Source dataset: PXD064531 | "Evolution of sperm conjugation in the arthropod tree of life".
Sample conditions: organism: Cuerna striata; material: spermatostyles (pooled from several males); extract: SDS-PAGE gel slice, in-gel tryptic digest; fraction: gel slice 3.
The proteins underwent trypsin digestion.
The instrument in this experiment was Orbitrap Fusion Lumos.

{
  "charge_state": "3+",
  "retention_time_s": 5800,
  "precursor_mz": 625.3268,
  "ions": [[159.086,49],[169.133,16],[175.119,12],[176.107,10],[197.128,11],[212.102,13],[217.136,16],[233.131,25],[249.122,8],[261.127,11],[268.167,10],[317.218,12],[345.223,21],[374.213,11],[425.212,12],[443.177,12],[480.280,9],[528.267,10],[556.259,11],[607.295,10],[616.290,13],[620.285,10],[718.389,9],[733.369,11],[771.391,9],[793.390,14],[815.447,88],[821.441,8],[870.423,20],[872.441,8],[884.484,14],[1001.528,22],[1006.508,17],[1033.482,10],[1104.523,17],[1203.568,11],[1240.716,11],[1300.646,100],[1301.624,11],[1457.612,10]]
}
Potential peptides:
- M(ox)ILSLPVAYHLC(cam)N(deam)GIR (confident)
Formula: C83H136N22O23S2; Calculated monoisotopic mass: 1872.9590 Da; Mass error: -0.2 ppm; Matched intensity: 38%; Cleavages seen: 10 of 15; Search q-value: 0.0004; From protein: Uncharacterized protein (g.23924, A0A1B6GHY0); Location: 126-141; Observed mass: 1872.959 Da; Order not shown by the fragments: M1-I2, S4-L5, P6-V7, C12-N13, G14-I15
Assigned peaks: 175.119 y1+, 197.128 b2-CH4SO+, 233.131 a2+, 261.127 b2+, 268.167 internal-PVA, 345.223 y3+, 374.213 b3+, 620.285 y5+, 733.369 y6+, 870.423 y7+, 1033.482 y8+, 1104.523 y9+, 1300.646 y11+